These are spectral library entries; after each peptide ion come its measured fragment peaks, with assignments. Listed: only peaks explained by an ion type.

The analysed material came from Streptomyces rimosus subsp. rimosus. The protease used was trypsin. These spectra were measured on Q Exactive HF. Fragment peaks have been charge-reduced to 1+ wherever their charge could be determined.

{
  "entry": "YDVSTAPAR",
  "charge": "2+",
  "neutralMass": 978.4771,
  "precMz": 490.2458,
  "peakList": [[70.066,455,"immonium P"],[72.082,999,"immonium V"],[112.088,102,"immonium R-NH3"],[136.076,590,"immonium Y"],[158.093,144,"y(1)-NH3"],[175.120,667,"y(1)"],[246.157,88,"y(2)"],[251.103,113,"a(2)"],[279.098,310,"b(2)"],[326.180,153,"y(3)-NH3"],[343.209,102,"y(3)"],[515.295,125,"y(5)"],[602.326,367,"y(6)"],[701.398,176,"y(7)"],[816.417,110,"y(8)"]]
}
Estimated probability: 0.99

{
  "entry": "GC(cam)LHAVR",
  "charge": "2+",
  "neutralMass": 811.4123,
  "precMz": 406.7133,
  "peakList": [[72.082,61,"immonium V"],[86.097,680,"immonium L/I"],[110.072,623,"immonium H"],[112.088,53,"immonium R-NH3"],[158.093,78,"y(1)-NH3"],[175.120,414,"y(1)"],[190.065,170,"a(2)"],[209.104,130,"internal-HA"],[218.060,699,"b(2)"],[223.157,63,"internal-LH-CO"],[241.646,709,"y(4) 2+"],[251.151,115,"internal-LH"],[274.188,134,"y(2)"],[308.172,59,"internal-HAV"],[322.189,61,"internal-LHA"],[345.226,641,"y(3)"],[465.258,74,"y(4)-NH3"],[482.285,999,"y(4)"],[539.244,44,"b(5)"],[595.370,775,"y(5)"],[738.376,60,"y(6)-NH3"],[755.399,143,"y(6)"]]
}
Estimated probability: 0.99

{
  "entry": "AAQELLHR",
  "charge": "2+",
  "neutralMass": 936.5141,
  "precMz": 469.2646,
  "peakList": [[84.045,249,"immonium E-H2O"],[86.097,512,"immonium L/I"],[101.072,999,"immonium Q"],[102.056,121,"immonium E"],[110.072,658,"immonium H"],[115.087,830,"a(2)"],[143.082,594,"b(2)"],[175.120,972,"y(1)"],[200.104,203,"internal-AQ"],[258.110,135,"internal-QE"],[271.142,152,"b(3)"],[312.179,455,"y(2)"],[389.223,557,"y(6)-H2O 2+"],[425.263,456,"y(3)"],[433.746,122,"y(7) 2+"],[538.349,603,"y(4)"],[667.390,883,"y(5)"],[778.425,933,"y(6)-NH3"],[795.445,415,"y(6)"]]
}
Estimated probability: 0.99

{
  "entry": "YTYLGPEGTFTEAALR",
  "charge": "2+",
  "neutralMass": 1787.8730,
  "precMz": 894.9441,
  "peakList": [[136.076,484,"immonium Y"],[175.120,116,"y(1)"],[237.124,75,"a(2)"],[247.108,149,"b(2)-H2O"],[249.161,73,"internal-YL-CO"],[265.119,144,"b(2)"],[277.156,40,"internal-YL"],[284.125,41,"internal-GPE"],[410.172,310,"b(3)-H2O"],[428.184,65,"b(3)"],[430.281,59,"y(4)"],[660.371,58,"y(6)"],[807.440,86,"y(7)"],[908.486,56,"y(8)"],[965.508,233,"y(9)"],[1094.553,58,"y(10)"],[1173.601,64,"y(11)-H2O"],[1191.604,538,"y(11)"],[1230.618,129,"y(12)-H2O"],[1248.626,999,"y(12)"],[1361.713,194,"y(13)"],[1524.765,64,"y(14)"]]
}
Estimated probability: 0.99

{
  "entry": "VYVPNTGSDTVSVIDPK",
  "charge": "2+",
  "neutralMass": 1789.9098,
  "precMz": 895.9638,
  "peakList": [[129.103,131,"y(1)-H2O"],[136.076,364,"immonium Y"],[147.113,91,"y(1)"],[212.103,295,"internal-PN"],[226.156,100,"y(2)-H2O"],[235.145,601,"a(2)"],[244.166,881,"y(2)"],[263.140,999,"b(2)"],[313.152,145,"internal-PNT"],[359.194,94,"y(3)"],[362.206,120,"b(3)"],[572.230,88,"internal-PNTGSD"],[658.382,129,"y(6)"],[973.526,84,"y(9)"],[1117.574,213,"y(11)"],[1218.623,223,"y(12)"],[1332.664,119,"y(13)"],[1411.701,263,"y(14)-H2O"],[1429.722,786,"y(14)"]]
}
Estimated probability: 0.99